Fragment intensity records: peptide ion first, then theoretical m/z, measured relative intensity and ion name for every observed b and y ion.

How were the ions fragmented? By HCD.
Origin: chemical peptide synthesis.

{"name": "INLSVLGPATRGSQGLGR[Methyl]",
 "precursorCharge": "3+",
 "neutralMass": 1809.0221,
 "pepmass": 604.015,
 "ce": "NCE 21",
 "data": [[585.821, 100, "y12 2+"], [642.363, 88, "y13 2+"], [735.413, 70, "y15 2+"], [791.955, 57, "y16 2+"], [691.897, 30, "y14 2+"], [228.134, 28, "b2"], [557.310, 28, "y11 2+"], [341.218, 13, "b3"], [848.976, 13, "y17 2+"], [527.319, 11, "b5"], [640.403, 10, "b6"], [428.250, 5, "b4"], [697.424, 3, "b7"]]}

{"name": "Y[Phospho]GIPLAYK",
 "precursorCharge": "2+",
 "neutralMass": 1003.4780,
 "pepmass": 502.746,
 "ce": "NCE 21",
 "data": [[591.350, 100, "y5"], [414.142, 15, "b3"], [301.058, 9, "b2"], [310.176, 7, "y2"], [381.213, 7, "y3"], [858.380, 5, "b7"], [147.113, 4, "y1"], [695.316, 4, "b6"], [494.297, 3, "y4"], [704.434, 3, "y6"], [761.456, 3, "y7"], [352.721, 2, "y6 2+"], [624.279, 2, "b5"], [296.179, 1, "y5 2+"]]}

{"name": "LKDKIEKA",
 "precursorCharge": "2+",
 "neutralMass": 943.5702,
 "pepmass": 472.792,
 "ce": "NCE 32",
 "data": [[703.398, 100, "y6"], [416.250, 35, "y7 2+"], [218.150, 32, "y2"], [831.493, 32, "y7"], [242.186, 26, "b2"], [428.269, 23, "b7 2+"], [588.372, 21, "y5"], [357.213, 19, "b3"], [347.193, 15, "y3"], [727.435, 15, "b6"], [485.308, 13, "b4"]]}

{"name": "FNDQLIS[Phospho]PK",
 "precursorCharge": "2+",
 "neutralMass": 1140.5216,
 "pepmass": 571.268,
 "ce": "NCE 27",
 "data": [[880.418, 100, "y7"], [411.164, 83, "y3"], [262.119, 61, "b2"], [637.332, 42, "y5"], [994.461, 38, "y8"], [244.166, 33, "y2"], [524.248, 30, "y4"], [377.146, 29, "b3"], [147.113, 17, "y1"], [618.288, 14, "b5"], [765.391, 9, "y6"], [505.204, 8, "b4"], [497.734, 6, "y8 2+"], [731.372, 5, "b6"]]}

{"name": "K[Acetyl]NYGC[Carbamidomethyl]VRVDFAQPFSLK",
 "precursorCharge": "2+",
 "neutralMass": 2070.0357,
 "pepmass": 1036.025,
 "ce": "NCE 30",
 "data": [[1480.700, 100, "b12"], [591.350, 97, "y5"], [1134.536, 33, "b9"], [347.229, 32, "y3"], [740.854, 22, "b12 2+"], [1352.642, 22, "b11"], [285.156, 16, "b2"], [260.197, 13, "y2"], [147.113, 10, "y1"], [1724.821, 8, "b14"], [937.514, 6, "y8"], [641.306, 5, "b10 2+"], [906.430, 5, "b15 2+"], [1019.509, 5, "b8"], [1281.604, 5, "b10"], [448.219, 4, "b3"], [676.824, 4, "b11 2+"], [719.409, 4, "y6"], [893.951, 4, "y15 2+"], [920.441, 4, "b7"], [950.972, 4, "y16 2+"], [1307.711, 4, "y11"], [567.772, 3, "b9 2+"]]}

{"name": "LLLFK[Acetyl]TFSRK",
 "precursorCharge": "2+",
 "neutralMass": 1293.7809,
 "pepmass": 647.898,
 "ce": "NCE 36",
 "data": [[955.536, 100, "y7"], [227.175, 97, "b2"], [1068.620, 87, "y8"], [808.468, 71, "y6"], [638.362, 69, "y5"], [534.814, 30, "y8 2+"], [478.272, 25, "y7 2+"], [537.314, 22, "y4"], [340.259, 16, "b3"], [404.737, 14, "y6 2+"], [390.246, 13, "y3"], [591.356, 10, "y9 2+"], [1181.704, 8, "y9"], [147.113, 6, "y1"], [303.214, 5, "y2"]]}

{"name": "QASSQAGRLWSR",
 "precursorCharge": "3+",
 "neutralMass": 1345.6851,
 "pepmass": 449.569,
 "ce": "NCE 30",
 "data": [[574.302, 100, "y10 2+"], [423.241, 57, "y7 2+"], [530.786, 41, "y9 2+"], [487.270, 38, "y8 2+"], [609.821, 27, "y11 2+"], [387.722, 16, "y6 2+"], [175.119, 14, "y1"], [448.230, 7, "y3"], [561.314, 5, "y4"], [200.103, 4, "b2"], [262.151, 4, "y2"], [374.167, 2, "b4"], [393.696, 2, "b8 2+"]]}

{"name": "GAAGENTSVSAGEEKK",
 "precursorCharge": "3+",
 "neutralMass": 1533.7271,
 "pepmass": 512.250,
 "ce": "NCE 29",
 "data": [[668.323, 100, "y13 2+"], [703.842, 99, "y14 2+"], [129.066, 60, "b2"], [748.384, 57, "y7"], [575.291, 30, "y11 2+"], [934.484, 25, "y9"], [847.452, 21, "y8"], [639.812, 18, "y12 2+"], [590.314, 16, "y5"], [661.352, 15, "y6"], [200.103, 12, "b3"], [275.208, 10, "y2"], [1035.532, 10, "y10"], [374.695, 8, "y7 2+"], [518.269, 8, "y10 2+"], [147.113, 6, "y1"], [404.250, 5, "y3"], [1149.575, 5, "y11"], [467.746, 4, "y9 2+"], [257.124, 3, "b4"], [424.230, 3, "y8 2+"], [331.179, 2, "y6 2+"], [533.293, 2, "y4"]]}

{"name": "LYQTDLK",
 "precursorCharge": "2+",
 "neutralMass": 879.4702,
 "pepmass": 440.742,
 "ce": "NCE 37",
 "data": [[260.197, 100, "y2"], [147.113, 84, "y1"], [476.271, 47, "y4"], [375.224, 32, "y3"], [767.393, 27, "y6"], [604.330, 24, "y5"], [277.155, 6, "b2"]]}

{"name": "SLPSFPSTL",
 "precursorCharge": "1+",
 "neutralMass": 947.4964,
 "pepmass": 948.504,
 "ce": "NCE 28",
 "data": [[417.234, 100, "y4"], [748.388, 80, "y7"], [564.303, 22, "y5"], [233.150, 7, "y2"], [532.277, 7, "b5"], [385.208, 3, "b4"], [817.409, 3, "b8"], [201.123, 2, "b2"], [298.176, 2, "b3"], [320.182, 2, "y3"], [629.329, 2, "b6"], [651.335, 1, "y6"]]}

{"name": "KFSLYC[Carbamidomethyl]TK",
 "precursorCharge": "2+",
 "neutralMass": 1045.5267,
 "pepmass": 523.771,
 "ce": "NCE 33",
 "data": [[771.371, 100, "y6"], [918.439, 84, "y7"], [408.191, 42, "y3"], [571.254, 41, "y4"], [684.339, 19, "y5"], [248.160, 17, "y2"], [147.113, 15, "y1"], [276.171, 11, "b2"], [900.428, 9, "b7"], [639.350, 6, "b5"], [476.287, 4, "b4"], [363.203, 2, "b3"], [799.381, 2, "b6"]]}

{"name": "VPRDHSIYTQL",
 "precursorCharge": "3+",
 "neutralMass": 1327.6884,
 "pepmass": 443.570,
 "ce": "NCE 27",
 "data": [[484.751, 100, "b8 2+"], [403.219, 70, "b7 2+"], [132.102, 60, "y1"], [535.275, 57, "b9 2+"], [346.677, 52, "b6 2+"], [197.128, 36, "b2"], [805.432, 30, "b7"], [599.304, 25, "b10 2+"], [692.347, 24, "b6"], [605.315, 11, "b5"], [637.356, 10, "y5"], [968.495, 8, "b8"], [303.161, 6, "b5 2+"], [1069.542, 4, "b9"], [468.257, 2, "b4"]]}

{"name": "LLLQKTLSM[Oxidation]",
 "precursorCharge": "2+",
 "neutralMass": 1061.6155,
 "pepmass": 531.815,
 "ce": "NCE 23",
 "data": [[836.455, 100, "y7"], [227.175, 83, "b2"], [418.731, 76, "y7 2+"], [723.371, 48, "y6"], [595.312, 27, "y5"], [253.085, 22, "y2"], [340.259, 16, "b3"], [475.273, 14, "y8 2+"], [166.053, 13, "y1"], [810.545, 11, "b7"], [897.577, 9, "b8"], [468.318, 7, "b4"], [949.539, 7, "y8"], [467.217, 5, "y4"], [366.169, 3, "y3"], [596.413, 3, "b5"], [697.461, 3, "b6"], [362.189, 2, "y6 2+"]]}

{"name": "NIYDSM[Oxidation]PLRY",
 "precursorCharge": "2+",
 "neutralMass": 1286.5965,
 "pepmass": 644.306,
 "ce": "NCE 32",
 "data": [[1060.477, 100, "y8"], [548.319, 46, "y4"], [897.413, 43, "y7"], [782.387, 40, "y6"], [228.134, 39, "b2"], [338.182, 12, "y2"], [391.198, 9, "b3"], [695.354, 7, "y5"], [182.081, 1, "y1"], [451.266, 1, "y3"], [506.225, 1, "b4"]]}